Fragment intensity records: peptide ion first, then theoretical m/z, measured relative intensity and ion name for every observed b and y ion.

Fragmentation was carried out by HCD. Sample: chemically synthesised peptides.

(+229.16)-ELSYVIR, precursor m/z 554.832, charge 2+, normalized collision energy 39
934.545 8.0 b6; 821.461 34.0 b5; 750.451 15.0 y6; 722.392 46.0 b4
637.367 7.0 y5; 559.329 31.0 b3; 550.335 4.0 y4; 472.297 11.0 b2
387.271 3.0 y3; 359.213 24.0 b1; 288.203 6.0 y2; 175.119 100.0 y1

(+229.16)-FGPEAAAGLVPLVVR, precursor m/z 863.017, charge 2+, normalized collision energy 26
1550.914 20.0 b14; 1451.846 8.0 b13; 1352.778 7.0 b12; 1348.795 81.0 y14
1291.773 45.0 y13; 1142.641 100.0 b10; 1065.678 48.0 y11; 1043.572 28.0 b9
994.641 31.0 y10; 930.488 15.0 b8; 923.604 33.0 y9; 873.467 30.0 b7
852.567 28.0 y8; 802.430 36.0 b6; 795.545 8.0 y7; 731.393 33.0 b5
682.461 17.0 y6; 660.355 55.0 b4; 583.393 59.0 y5; 434.260 56.0 b2
377.239 82.0 b1; 373.256 5.0 y3; 274.187 7.0 y2; 175.119 47.0 y1

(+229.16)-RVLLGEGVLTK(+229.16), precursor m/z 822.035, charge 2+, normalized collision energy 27
1267.794 19.0 b10; 1257.798 32.0 y10; 1166.746 24.0 b9; 1158.729 15.0 y9
1053.662 14.0 b8; 932.561 20.0 y7; 897.572 68.0 b6; 875.540 14.0 y6
746.497 100.0 y5; 711.508 20.0 b4; 634.400 10.0 b10²⁺; 598.424 10.0 b3
590.407 28.0 y3; 485.340 20.0 b2; 477.323 37.0 y2; 386.271 52.0 b1
376.276 74.0 y1